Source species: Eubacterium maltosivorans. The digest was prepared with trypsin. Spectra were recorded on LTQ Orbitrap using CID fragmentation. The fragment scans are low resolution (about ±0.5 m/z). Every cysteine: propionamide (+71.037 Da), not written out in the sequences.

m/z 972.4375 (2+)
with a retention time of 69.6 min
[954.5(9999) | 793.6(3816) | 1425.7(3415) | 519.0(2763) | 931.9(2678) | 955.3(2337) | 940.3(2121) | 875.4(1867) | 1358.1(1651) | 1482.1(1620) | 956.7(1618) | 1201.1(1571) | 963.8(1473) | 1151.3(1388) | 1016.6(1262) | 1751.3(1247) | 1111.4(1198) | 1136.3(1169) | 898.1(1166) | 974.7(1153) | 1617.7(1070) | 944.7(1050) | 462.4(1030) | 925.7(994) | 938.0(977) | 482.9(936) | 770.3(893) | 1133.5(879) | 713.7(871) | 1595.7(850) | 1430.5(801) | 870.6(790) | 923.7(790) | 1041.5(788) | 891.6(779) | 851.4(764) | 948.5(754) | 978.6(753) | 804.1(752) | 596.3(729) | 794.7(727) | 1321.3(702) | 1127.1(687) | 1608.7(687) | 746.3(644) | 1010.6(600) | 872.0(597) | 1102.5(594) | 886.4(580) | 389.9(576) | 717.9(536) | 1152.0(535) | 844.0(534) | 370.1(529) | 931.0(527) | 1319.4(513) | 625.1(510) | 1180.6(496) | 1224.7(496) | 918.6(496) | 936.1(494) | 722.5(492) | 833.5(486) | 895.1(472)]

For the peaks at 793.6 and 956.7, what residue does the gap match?
The spacing comes out at 163.1. That corresponds to tyrosine (Y), residue mass 163.1.

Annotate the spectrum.
462.4 → y4+
793.6 → y7+ +PAY
956.7 → y8+ +Y
1425.7 → y13+
713.7 → y13++
851.4 → y15++ +EM(+15.99)
519.0 → b4+
1151.3 → b10+
1595.7 → b14+
1133.5 → b10-H2O+
963.8 → parent-H2O++
794.7 → y7+ isotope

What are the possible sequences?
LEEM(+15.99)PGEEGYPAYLSSR
Estimated probability: 99%
Other contenders: none found

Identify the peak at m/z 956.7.
Peak at m/z 956.7, assigned y8+: the last 8 residues (YPAYLSSR), charge 1+.

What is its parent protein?
V-type ATP synthase alpha chain (atpA, A0A4P9CF48), residues 346 to 362.

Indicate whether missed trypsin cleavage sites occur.
No site was missed.

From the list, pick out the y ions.
y4, y7, y8, y13 and y15.